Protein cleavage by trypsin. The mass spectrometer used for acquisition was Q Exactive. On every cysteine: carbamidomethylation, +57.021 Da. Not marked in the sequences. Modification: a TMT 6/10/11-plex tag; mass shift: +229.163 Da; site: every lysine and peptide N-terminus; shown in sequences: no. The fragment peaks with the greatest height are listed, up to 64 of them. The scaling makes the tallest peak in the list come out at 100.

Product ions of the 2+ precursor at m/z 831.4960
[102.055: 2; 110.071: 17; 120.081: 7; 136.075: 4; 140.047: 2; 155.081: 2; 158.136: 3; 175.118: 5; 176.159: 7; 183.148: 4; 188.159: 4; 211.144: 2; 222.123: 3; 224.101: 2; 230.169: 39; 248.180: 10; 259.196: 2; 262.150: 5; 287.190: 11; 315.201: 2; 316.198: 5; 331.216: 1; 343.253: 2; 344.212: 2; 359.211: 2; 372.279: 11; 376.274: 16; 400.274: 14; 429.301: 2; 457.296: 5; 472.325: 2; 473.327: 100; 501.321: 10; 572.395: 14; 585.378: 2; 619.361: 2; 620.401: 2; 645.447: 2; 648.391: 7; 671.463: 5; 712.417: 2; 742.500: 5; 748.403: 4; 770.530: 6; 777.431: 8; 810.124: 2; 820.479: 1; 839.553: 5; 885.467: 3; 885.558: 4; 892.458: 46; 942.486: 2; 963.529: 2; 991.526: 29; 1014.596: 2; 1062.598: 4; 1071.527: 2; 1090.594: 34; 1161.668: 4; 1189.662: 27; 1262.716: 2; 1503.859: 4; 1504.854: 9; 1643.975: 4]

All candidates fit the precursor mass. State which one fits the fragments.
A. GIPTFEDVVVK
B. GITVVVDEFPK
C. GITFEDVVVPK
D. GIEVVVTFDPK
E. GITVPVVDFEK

C = GITFEDVVVPK. Match counts for b and y ions: 4 for A, 11 for B, 18 for C, 6 for D and 7 for E.

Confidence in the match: 99%
Ion assignments: 102.055 imm(E), 120.081 imm(F), 230.169 whole tag, 259.196 a1, 287.190 b1, 372.279 a2, 376.274 y1, 400.274 b2, 473.327 y2, 501.321 b3, 572.395 y3, 648.391 b4, 671.463 y4, 770.530 y5, 777.431 b5, 885.558 y6, 892.458 b6, 963.529 a7, 991.526 b7, 1014.596 y7, 1062.598 a8, 1090.594 b8, 1161.668 y8, 1189.662 b9, 1262.716 y9